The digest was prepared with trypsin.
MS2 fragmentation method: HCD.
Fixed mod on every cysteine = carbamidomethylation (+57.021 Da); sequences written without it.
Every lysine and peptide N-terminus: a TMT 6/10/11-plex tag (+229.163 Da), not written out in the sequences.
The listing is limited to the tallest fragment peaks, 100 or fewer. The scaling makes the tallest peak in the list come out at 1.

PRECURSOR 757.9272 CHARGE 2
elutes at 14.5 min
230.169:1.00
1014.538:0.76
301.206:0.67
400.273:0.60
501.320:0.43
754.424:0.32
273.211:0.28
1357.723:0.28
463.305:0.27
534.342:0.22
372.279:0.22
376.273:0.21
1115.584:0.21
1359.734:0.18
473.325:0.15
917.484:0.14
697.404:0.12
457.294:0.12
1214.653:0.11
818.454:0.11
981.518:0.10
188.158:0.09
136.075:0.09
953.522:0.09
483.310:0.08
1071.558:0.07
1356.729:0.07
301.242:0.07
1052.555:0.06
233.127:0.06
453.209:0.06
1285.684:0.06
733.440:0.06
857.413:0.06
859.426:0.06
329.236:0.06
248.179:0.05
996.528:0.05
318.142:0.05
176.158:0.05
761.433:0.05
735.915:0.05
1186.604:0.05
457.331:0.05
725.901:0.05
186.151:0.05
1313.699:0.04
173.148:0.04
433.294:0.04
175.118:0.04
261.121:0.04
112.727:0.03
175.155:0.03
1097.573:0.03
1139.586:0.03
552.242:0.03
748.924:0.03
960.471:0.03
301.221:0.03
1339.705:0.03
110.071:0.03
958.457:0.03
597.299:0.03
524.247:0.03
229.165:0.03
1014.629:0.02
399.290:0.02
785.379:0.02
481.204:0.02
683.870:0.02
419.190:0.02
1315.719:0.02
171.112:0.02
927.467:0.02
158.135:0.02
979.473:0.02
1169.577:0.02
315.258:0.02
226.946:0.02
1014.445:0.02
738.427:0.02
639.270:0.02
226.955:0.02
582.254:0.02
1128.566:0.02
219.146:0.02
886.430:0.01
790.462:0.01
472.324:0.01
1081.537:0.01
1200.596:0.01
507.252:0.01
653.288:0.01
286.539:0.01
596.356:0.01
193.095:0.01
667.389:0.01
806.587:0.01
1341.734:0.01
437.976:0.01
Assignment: AVTPYGYASK (0.99)
Modified residues: only the fixed ones | Molecular formula: C65[13C]8H113N13[15N]2O19 | Calculated mass: 1513.8546 Da | Explained intensity: 73% | Cleavages seen: 9 of 9 | Termini: one end was not made by the enzyme | Residues whose order the peaks leave open: none
Peak identities:
230.169  tag ion
1014.538  y7
301.206  b1
400.273  b2
501.320  b3
754.424  y5
273.211  a1
463.305  y2
534.342  y3
372.279  a2
376.273  y1
1115.584  y8
473.325  a3
917.484  y6
697.404  y4
1214.653  y9
818.454  b6
981.518  b7
136.075  Imm-Y
953.522  a7
483.310  b3-H2O
1052.555  b8
233.127  int. PY-CO
733.440  a5
996.528  y7-H2O
318.142  int. PYG
761.433  b5
261.121  int. PY
1097.573  y8-H2O
1139.586  b9
552.242  int. PYGYA
748.924  precursor-H2O 2+
481.204  int. PYGY
419.190  int. TPYG
639.270  int. PYGYAS
790.462  a6